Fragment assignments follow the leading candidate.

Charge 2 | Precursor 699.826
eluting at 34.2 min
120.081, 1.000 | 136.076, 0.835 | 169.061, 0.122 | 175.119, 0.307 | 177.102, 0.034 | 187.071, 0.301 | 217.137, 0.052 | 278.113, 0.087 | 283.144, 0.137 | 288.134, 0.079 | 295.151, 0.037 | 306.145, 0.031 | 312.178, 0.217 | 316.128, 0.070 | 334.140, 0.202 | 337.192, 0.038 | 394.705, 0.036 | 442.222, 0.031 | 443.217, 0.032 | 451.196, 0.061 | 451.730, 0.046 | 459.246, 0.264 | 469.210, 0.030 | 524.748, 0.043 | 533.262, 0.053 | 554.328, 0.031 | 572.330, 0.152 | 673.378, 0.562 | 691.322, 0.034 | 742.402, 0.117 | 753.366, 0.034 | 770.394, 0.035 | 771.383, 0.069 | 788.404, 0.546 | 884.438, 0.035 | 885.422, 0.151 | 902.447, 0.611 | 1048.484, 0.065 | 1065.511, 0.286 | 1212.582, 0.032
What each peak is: 175.119 (y1 +R), 312.178 (y2 +H), 459.246 (y3 +F), 572.330 (y4 +I), 673.378 (y5 +T), 337.192 (y5 2+), 788.404 (y6 +N(+0.98)), 394.705 (y6 2+), 902.447 (y7 +N), 451.730 (y7 2+), 1065.511 (y8 +Y), 533.262 (y8 2+), 1212.582 (y9 +F), 187.071 (b2 +EG), 334.140 (b3 +F), 295.151 (y2-NH3), 442.222 (y3-NH3), 770.394 (y6-H2O), 771.383 (y6-NH3), 884.438 (y7-H2O), 885.422 (y7-NH3), 443.217 (y7-NH3 2+), 1048.484 (y8-NH3), 524.748 (y8-NH3 2+), 169.061 (b2-H2O), 316.128 (b3-H2O), 306.145 (a3), 278.113 (YN internal), 120.081 (Imm-F), 136.076 (Imm-Y)
Likeliest peptide: EGFYNN(+0.98)TIFHR (0.99)
Mods: deamidation on N6
Chemical formula: C64H87N17O19
Matched intensity: 91%
Bonds covered: 9 of 10
Species: Escherichia coli
Observed mass: 1397.637 Da
Order not shown by the fragments: E1-G2

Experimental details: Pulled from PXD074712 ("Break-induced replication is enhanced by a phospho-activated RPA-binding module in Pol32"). Organisms in this study: Escherichia coli and Saccharomyces cerevisiae. Sample details: material: recombinant Trx-Pol32 RBM (aa 248-264) fusion protein expressed in E. coli; treatment: in vitro kinase reaction with TAP-tagged Cka2. Protein cleavage by trypsin. Which instrument and fragmentation? Orbitrap Exploris 480 and HCD.